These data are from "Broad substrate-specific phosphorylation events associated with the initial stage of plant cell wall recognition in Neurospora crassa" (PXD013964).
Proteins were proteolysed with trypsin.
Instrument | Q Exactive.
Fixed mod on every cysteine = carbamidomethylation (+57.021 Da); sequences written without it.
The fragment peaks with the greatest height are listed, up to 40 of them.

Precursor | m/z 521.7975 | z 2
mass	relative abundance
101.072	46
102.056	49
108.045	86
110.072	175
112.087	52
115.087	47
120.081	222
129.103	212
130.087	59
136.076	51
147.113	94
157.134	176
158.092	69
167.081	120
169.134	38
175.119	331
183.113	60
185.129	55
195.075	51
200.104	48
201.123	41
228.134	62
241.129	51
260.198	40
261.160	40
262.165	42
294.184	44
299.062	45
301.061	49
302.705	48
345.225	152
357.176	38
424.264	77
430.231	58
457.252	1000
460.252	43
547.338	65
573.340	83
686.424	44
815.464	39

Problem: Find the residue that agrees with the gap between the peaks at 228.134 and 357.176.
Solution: A residue mass of 129.043, that of glutamate (E), matches the observed gap of 129.042.

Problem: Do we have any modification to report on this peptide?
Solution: The answer is no.

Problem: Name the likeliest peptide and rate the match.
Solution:
1. LNELLDGIR | almost certain, 99%

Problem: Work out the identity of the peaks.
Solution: 175.119 (y1), 345.225 (y3), 573.340 (y5), 158.092 (y1-NH3), 228.134 (b2), 112.087 (imm. R-NH3), 102.056 (imm. E), 686.424 (y6), 460.252 (y4), 815.464 (y7), 357.176 (b3)

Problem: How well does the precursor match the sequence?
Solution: The theoretical m/z is 521.7982, which gives an error of -1.4 ppm.

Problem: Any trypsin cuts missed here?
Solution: The peptide contains none.